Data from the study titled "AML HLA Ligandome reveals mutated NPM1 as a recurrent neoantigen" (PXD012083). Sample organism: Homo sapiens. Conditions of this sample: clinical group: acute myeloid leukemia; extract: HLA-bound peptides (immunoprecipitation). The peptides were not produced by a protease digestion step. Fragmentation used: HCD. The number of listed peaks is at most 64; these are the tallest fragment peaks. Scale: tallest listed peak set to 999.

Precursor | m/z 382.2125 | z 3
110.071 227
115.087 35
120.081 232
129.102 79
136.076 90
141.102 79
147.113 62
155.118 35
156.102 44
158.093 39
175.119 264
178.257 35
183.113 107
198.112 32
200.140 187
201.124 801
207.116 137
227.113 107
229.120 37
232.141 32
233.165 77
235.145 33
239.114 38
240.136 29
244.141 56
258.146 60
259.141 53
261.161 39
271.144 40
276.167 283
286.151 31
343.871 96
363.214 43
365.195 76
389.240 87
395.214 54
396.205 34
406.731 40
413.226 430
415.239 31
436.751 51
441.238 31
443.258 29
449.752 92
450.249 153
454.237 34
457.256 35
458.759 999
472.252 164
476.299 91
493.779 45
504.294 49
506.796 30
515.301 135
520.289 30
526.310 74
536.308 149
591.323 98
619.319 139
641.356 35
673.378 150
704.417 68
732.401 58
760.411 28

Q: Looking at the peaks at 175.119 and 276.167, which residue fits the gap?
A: A residue mass of 101.048, that of threonine (T), matches the observed gap of 101.048.

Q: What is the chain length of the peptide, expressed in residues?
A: 9 amino acid residues.

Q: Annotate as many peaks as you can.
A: 110.071 (imm H), 120.081 (imm F), 158.093 (y1-NH3), 175.119 (y1), 198.112 (y3-H2O²⁺), 201.124 (a2), 207.116 (y3²⁺), 229.120 (b2), 233.165 (int(FI-CO)), 239.114 (int(HT)), 244.141 (int(SR)), 259.141 (y2-NH3), 261.161 (int(FI)), 276.167 (y2), 343.871 (y8³⁺), 395.214 (y3-H2O), 406.731 (y6-NH3²⁺), 413.226 (y3), 415.239 (y6²⁺), 449.752 (y7-H2O²⁺), 450.249 (y7-NH3²⁺), 454.237 (b4-H2O), 458.759 (y7²⁺), 472.252 (b4), 504.294 (int(LSRF)), 515.301 (y8²⁺), 526.310 (y4), 591.323 (a5), 619.319 (b5), 673.378 (y5), 732.401 (b6)

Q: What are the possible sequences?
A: {"DLSRFIHTR": 0.99}